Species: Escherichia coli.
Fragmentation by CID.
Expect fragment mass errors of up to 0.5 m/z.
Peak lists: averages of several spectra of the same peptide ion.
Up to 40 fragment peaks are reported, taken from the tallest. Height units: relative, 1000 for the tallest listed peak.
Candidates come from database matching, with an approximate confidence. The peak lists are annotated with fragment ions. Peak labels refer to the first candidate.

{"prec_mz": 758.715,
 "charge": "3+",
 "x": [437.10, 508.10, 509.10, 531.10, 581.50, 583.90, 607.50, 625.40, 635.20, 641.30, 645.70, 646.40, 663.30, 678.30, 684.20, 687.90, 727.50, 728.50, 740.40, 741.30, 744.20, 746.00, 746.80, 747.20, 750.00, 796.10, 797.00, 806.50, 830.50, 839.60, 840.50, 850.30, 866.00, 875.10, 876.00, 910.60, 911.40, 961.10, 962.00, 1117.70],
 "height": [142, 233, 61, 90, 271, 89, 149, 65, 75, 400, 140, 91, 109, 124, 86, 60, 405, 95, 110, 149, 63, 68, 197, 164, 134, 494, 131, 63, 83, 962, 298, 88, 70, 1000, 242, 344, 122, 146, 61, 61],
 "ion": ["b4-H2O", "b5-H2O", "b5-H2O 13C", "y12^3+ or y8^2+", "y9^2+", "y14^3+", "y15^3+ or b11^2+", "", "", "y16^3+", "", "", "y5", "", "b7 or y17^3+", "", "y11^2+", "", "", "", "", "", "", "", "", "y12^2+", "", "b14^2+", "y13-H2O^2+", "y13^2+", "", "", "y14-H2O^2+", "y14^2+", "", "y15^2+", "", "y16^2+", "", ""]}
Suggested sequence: Q[Gln->pyro-Glu]LETAASHYETQLRPPFFR [high, 99%]
Mods: cyclisation to pyroglutamate on Q1
Chemical formula: C104H152N28O30
Bonds covered: 8 of 18
From protein: Inducible ornithine decarboxylase (speF, P24169)
Protein positions: 95-113
Protein's organism: Escherichia coli
Residues the ladder does not order: Q1-E3, Y9-E10, T11-R14, P15-R19